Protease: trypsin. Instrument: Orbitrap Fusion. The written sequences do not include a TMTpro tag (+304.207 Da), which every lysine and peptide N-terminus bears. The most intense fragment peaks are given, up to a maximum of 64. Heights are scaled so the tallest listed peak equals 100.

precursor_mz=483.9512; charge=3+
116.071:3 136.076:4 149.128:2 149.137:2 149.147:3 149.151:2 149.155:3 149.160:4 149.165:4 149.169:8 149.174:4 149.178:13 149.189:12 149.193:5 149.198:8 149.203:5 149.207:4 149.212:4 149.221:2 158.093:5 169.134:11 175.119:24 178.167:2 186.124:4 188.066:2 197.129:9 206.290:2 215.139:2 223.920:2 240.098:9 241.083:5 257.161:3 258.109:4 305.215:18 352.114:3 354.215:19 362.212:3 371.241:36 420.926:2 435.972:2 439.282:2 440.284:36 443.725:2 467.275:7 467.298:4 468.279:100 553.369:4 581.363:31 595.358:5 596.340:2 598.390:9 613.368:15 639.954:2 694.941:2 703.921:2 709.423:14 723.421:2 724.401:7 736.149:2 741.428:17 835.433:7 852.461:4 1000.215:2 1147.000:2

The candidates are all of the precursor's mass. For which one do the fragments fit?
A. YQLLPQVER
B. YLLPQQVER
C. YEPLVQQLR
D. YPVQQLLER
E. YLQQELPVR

E.

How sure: 99%
Matched peaks: 136.076 (imm Y) | 158.093 (y1-NH3+) | 169.134 (PV-CO internal) | 175.119 (y1+) | 186.124 (y3++) | 197.129 (PV internal) | 240.098 (QE-H2O internal) | 257.161 (y2-NH3+) | 258.109 (QE internal) | 305.215 (tag ion) | 354.215 (y3-NH3+) | 362.212 (y6-H2O++) | 371.241 (y3+) | 440.284 (a1+) | 467.298 (y4-NH3+) | 468.279 (b1+) | 553.369 (a2+) | 581.363 (b2+) | 595.358 (y5-H2O+) | 596.340 (y5-NH3+) | 613.368 (y5+) | 709.423 (b3+) | 723.421 (y6-H2O+) | 724.401 (y6-NH3+) | 741.428 (y6+) | 852.461 (y7-NH3+)